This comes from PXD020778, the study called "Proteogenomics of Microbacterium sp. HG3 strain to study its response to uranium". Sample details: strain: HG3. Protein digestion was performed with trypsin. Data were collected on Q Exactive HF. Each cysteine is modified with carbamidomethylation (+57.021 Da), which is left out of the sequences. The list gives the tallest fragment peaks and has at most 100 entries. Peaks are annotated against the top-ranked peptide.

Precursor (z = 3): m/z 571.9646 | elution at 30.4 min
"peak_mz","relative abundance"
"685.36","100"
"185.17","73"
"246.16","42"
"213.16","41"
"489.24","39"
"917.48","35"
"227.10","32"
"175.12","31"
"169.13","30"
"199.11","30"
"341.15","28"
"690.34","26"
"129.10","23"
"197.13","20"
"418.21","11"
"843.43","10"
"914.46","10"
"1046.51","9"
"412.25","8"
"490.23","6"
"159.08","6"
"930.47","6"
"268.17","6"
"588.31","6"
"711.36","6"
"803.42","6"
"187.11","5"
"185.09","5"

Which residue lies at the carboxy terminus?
That is arginine (R).

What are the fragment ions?
175.12 (y1); 418.21 (y4); 489.24 (y5); 588.31 (y6); 685.36 (y7); 843.43 (y9); 914.46 (y10); 213.16 (b2); 412.25 (b5); 185.17 (a2); 159.08 (internal-AS); 169.13 (internal-PV-CO); 197.13 (internal-PV); 268.17 (internal-APV)

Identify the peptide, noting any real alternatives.
VLAGATDTAASAPVAGGER
Est. probability: 0.99
Competing matches: n/a

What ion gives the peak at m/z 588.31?
The ion y6 accounts for m/z 588.31: the last 6 residues (VAGGER), charge 1+.

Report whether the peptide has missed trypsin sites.
It has none.

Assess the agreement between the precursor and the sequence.
Error +1.5 ppm vs. calculated m/z 571.9637.